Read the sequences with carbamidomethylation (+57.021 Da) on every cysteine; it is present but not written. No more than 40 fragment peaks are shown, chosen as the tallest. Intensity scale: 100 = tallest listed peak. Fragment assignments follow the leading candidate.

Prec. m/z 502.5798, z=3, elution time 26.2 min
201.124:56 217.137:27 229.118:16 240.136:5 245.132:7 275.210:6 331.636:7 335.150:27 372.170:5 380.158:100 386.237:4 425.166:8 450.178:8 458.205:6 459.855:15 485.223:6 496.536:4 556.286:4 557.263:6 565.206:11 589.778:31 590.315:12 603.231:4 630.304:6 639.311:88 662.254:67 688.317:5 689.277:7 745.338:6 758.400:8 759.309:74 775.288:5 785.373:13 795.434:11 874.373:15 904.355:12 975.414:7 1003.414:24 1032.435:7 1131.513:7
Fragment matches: a2 (201.124), b2 (229.118), y2 (275.210), y3-H2O (386.237), y10++ (589.778), y5 (590.315), y11-H2O++ (630.304), y11++ (639.311), b7 (785.373)
Best candidate: DLVGRDEMGEEKK
Conf.: 90%
Competing matches: none close
Modified residues: none; Theoretical neutral mass: 1504.7192 Da; Error: -1.1 ppm; Share of listed intensity explained: 31%; Neutral mass: 1504.718 Da; Order not shown by the fragments: D1-L2, G4-E7, G9-E11

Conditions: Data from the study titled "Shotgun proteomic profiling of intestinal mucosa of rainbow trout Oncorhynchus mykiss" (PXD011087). Source species: Oncorhynchus mykiss. Sample details: material: posterior intestinal mucosa; treatment: mock exposure (sterile tryptic soya broth); time: 3 days post exposure; extract: FASP tryptic digest. Digested with trypsin. Run on TripleTOF 5600.